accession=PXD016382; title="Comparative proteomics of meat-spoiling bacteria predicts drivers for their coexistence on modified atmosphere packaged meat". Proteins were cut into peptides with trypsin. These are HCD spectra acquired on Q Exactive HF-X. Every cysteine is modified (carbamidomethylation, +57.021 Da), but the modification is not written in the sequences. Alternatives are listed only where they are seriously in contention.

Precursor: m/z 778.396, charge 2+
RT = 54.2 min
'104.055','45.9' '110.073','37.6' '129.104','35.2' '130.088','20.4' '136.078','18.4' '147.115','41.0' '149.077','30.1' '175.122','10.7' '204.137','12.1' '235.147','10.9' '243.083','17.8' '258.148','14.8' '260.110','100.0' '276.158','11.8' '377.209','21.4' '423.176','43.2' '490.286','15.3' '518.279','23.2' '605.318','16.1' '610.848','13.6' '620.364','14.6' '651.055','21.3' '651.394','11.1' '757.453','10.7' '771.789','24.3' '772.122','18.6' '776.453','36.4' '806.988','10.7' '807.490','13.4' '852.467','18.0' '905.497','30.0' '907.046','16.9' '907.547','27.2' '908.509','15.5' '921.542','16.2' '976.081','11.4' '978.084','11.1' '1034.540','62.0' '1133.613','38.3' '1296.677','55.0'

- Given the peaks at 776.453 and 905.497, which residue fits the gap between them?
  The spacing of 129.044 matches glutamate (E), whose residue mass is 129.043.

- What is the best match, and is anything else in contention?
  MQYVEEGVNLFAR
Confidence: 99%

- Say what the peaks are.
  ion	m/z
immonium M	104.055
immonium Y	136.078
y(1)	175.122
b(2)-NH3	243.083
b(2)	260.110
b(3)	423.176
y(5)	620.364
y(7)	776.453
y(8)	905.497
y(9)	1034.540
y(10)	1133.613
y(11)	1296.677

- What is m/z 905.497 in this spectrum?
  mz=905.497; ion=y(8); description=the last 8 residues (EGVNLFAR), charge 1+

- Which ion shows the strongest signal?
  Peak at m/z 260.110, assigned b(2): the first 2 residues (MQ), charge 1+.

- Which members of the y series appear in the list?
  y1, y5, y7, y8, y9, y10 and y11.

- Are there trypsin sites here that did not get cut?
  Count: 0.